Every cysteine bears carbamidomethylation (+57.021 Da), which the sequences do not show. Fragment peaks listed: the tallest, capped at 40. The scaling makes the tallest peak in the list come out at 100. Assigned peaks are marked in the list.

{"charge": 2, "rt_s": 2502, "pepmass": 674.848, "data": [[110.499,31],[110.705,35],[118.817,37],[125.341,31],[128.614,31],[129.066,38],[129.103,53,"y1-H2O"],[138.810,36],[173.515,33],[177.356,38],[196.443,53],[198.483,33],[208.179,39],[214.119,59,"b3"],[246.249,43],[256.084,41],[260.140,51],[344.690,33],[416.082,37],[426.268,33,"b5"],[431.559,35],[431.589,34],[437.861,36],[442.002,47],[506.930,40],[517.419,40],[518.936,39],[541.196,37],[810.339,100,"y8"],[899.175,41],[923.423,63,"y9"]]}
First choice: GGVVLISGTGSNCK
How sure: 60%
Next best: another sequence or form (40%)

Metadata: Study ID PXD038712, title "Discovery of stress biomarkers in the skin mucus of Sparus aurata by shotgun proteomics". Sample species: Sparus aurata. Protease used: trypsin. Instrument of acquisition: Q Exactive.